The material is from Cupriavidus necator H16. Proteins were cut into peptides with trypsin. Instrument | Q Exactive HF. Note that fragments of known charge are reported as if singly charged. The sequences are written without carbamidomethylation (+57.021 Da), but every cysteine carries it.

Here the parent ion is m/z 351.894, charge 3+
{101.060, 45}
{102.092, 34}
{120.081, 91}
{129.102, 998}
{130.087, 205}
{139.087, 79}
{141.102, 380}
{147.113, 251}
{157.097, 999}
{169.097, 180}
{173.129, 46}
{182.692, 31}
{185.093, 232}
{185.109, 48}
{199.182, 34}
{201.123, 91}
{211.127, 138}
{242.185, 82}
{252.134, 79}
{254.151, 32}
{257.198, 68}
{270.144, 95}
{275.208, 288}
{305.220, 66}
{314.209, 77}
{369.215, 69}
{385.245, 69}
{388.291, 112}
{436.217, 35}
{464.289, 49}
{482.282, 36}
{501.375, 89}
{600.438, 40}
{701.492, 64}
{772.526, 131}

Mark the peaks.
[(129.102, "y1-H2O"), (130.087, "y1-NH3"), (141.102, "PA-CO internal"), (147.113, "y1"), (157.097, "a2"), (169.097, "PA internal"), (173.129, "TV-CO internal"), (185.093, "b2"), (201.123, "TV internal"), (242.185, "IK internal"), (252.134, "PAT-H2O internal"), (254.151, "a3"), (257.198, "y2-H2O"), (270.144, "PAT internal"), (275.208, "y2"), (314.209, "TVL internal"), (369.215, "PATV internal"), (385.245, "ATVL internal"), (388.291, "y3"), (436.217, "b5-H2O"), (501.375, "y4"), (600.438, "y5"), (701.492, "y6"), (772.526, "y7")]

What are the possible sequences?
SPPATVLIKK, probability 0.99

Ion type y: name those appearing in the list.
y1, y2, y3, y4, y5, y6 and y7.

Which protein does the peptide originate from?
Large ribosomal subunit protein uL11 (rplK, Q0K602), residues 73 to 82.

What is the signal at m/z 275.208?
m/z: 275.208 | Ion: y2 | Description: the last 2 residues (KK), charge 1+

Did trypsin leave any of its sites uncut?
Missed cleavage count: 1; located after K9.